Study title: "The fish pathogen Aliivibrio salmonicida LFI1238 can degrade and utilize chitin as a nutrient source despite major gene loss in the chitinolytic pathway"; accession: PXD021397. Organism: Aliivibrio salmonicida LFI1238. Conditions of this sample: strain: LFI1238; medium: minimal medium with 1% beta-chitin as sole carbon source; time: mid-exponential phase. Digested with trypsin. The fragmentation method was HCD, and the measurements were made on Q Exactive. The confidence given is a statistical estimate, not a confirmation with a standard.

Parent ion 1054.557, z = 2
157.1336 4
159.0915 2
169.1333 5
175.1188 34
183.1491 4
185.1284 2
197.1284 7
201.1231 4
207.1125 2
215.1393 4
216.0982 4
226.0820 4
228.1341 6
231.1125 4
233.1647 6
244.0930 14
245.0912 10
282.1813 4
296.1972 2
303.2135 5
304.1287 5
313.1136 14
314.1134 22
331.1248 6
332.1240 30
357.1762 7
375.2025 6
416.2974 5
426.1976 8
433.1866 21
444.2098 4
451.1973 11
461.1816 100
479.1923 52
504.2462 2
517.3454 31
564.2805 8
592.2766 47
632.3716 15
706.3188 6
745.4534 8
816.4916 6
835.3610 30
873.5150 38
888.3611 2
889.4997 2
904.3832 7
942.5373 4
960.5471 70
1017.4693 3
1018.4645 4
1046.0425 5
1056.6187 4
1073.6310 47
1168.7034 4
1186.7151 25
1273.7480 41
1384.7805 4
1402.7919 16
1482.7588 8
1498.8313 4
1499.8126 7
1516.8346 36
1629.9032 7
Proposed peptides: {"FN[Ammonia-loss]SFINESLLSGAIDTLKR": "75%"}
Precursor neutral mass: 2107.099 Da
Assigned peaks: internal-AI-CO (157.1336), y1 (175.1188), internal-AI (185.1284), internal-TL-H2O (197.1284), internal-SL (201.1231), internal-TL (215.1393), internal-SGA (216.0982), internal-NE-H2O (226.0820), internal-IN (228.1341), internal-NE (244.0930), b2 (245.0912), y2 (303.2135), a3 (304.1287), internal-NES-H2O (313.1136), b3-H2O (314.1134), internal-NES (331.1248), b3 (332.1240), internal-INE (357.1762), internal-FIN (375.2025), y3 (416.2974), internal-INES (444.2098), a4 (451.1973), b4-H2O (461.1816), b4 (479.1923), internal-FINE (504.2462), y4 (517.3454), a5 (564.2805), b5 (592.2766), y5 (632.3716), b6 (706.3188), y6 (745.4534), y7 (816.4916), b7 (835.3610), y8 (873.5150), b8-H2O (904.3832), y9-H2O (942.5373), y9 (960.5471), b9-H2O (1017.4693), b9-H2O iso1 (1018.4645), precursor-NH3++ (1046.0425), y10 (1073.6310), y11-H2O (1168.7034), y11 (1186.7151), y12 (1273.7480), y13-H2O (1384.7805), y13 (1402.7919), y14-H2O (1498.8313), y14-NH3 (1499.8126), y14 (1516.8346), y15 (1629.9032)